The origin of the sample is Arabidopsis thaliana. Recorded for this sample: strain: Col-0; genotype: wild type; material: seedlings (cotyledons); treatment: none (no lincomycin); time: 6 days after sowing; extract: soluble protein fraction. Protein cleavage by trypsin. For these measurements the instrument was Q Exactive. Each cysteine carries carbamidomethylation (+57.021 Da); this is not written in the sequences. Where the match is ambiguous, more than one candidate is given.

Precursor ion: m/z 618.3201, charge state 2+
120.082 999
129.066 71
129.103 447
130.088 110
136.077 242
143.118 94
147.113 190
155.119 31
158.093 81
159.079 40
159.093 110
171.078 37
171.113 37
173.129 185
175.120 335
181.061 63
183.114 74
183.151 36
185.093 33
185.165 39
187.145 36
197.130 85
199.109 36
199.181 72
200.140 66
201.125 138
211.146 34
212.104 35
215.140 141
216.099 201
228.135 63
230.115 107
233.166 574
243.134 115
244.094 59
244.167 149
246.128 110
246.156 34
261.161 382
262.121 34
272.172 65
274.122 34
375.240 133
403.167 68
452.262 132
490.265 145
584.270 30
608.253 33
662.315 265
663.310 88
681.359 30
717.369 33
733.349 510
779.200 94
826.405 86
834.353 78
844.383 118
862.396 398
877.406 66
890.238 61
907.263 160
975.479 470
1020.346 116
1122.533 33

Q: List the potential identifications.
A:
- LFLEAGDDLSR | 99%

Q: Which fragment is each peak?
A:
120.082 immonium F
129.066 int. AG
158.093 y1-NH3
173.129 int. LS-CO
175.120 y1
183.114 int. LS-H2O
201.125 int. LS
215.140 int. LE-CO
233.166 a2
243.134 int. LE
244.094 int. AGD
261.161 b2
375.240 y3
490.265 y4
662.315 y6
733.349 y7
844.383 y8-H2O
862.396 y8
975.479 y9

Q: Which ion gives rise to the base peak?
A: The ion immonium F gives the peak at m/z 120.082; it corresponds to the immonium ion of phenylalanine.

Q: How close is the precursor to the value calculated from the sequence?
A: The m/z should be 618.3170 in theory, so the error is +5.1 ppm.

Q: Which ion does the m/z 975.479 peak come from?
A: m/z 975.479 corresponds to y9, i.e. the last 9 residues (LEAGDDLSR), charge 1+.